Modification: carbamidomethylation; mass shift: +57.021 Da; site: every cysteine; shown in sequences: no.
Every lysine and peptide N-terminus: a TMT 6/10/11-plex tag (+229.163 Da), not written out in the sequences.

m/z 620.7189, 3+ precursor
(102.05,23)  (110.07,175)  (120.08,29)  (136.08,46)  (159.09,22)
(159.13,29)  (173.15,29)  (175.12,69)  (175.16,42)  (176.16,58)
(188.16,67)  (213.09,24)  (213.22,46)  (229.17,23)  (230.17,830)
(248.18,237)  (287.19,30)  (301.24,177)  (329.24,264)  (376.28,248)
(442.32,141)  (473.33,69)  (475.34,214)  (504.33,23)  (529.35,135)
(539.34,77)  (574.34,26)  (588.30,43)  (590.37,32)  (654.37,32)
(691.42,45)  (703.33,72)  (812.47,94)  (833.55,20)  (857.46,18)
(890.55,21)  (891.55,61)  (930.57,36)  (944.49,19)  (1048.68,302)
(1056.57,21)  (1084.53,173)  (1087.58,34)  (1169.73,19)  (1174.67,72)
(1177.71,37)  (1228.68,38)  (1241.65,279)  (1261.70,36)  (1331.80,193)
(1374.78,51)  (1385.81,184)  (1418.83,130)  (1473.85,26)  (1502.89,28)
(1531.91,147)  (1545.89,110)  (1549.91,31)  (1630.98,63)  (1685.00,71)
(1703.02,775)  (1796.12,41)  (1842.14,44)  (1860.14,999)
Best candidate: VLSPADKTN(deam)VK (99%)
Molecular formula: C75[13C]12H149N16[15N]3O24 | Error: +0.7 ppm | Source protein: Hemoglobin subunit alpha (HBA1, P69905) | Measured neutral mass: 1859.135 Da
What each peak is: [(230.17, "intact tag"), (301.24, "a1"), (329.24, "b1"), (376.28, "y1"), (442.32, "b2"), (475.34, "y2"), (529.35, "b3"), (574.34, "internal DKT"), (590.37, "y3"), (691.42, "y4"), (812.47, "b6"), (857.46, "internal PADKTN(deam)"), (1048.68, "y5"), (1169.73, "b7"), (1331.80, "y8"), (1385.81, "b9"), (1418.83, "y9"), (1531.91, "y10"), (1860.14, "p")]

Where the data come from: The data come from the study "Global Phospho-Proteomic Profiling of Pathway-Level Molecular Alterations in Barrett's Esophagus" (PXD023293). The sample was taken from Homo sapiens. Sample details: material: esophageal biopsy; multiplexed: Barrett's esophagus, paired adjacent normal and non-Barrett's control biopsies. The enzyme used for digestion was trypsin. Instrument used: Q Exactive HF-X. The peak lists were processed by MaxQuant, which moves fragments of known charge to their 1+ m/z.